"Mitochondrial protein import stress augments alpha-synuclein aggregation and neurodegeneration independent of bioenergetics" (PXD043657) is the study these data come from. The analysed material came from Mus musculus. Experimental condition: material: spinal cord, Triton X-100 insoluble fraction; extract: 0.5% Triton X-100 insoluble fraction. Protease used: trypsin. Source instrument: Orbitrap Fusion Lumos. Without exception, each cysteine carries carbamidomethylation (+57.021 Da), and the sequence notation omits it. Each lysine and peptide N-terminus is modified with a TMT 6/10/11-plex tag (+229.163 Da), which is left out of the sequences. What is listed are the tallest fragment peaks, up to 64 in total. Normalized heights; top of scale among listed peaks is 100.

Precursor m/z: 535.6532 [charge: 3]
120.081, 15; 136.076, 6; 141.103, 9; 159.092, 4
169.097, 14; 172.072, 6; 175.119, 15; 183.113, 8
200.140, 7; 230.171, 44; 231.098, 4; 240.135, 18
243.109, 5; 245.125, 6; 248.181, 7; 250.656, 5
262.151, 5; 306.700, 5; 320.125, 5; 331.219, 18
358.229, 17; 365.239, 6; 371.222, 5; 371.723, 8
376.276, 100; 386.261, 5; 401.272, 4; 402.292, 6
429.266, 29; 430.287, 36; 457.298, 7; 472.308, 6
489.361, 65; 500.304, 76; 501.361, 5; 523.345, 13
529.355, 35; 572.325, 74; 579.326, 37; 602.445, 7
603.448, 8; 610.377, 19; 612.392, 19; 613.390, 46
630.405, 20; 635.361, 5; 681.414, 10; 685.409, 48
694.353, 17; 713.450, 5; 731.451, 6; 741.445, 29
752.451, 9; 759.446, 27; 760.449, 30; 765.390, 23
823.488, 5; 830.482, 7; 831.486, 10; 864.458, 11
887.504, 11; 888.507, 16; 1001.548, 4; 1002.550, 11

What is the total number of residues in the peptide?
A total of 12 residues.

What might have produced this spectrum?
1) GAVDIPAAASFK (prob. 0.99)

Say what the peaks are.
{"376.276": "y1", "523.345": "y2", "610.377": "y3", "681.414": "y4", "752.451": "y5", "823.488": "y6", "358.229": "b2", "457.298": "b3", "572.325": "b4", "685.409": "b5", "240.135": "int. PAA", "120.081": "immonium F", "230.171": "intact tag"}
Probably co-isolated: TVVTEAGNLLK (3+), giving b2 430.287, y2 489.361, b3 529.355, y3 602.445, b4 630.405, b5 759.446, b6 830.482, b7 887.504, b8 1001.548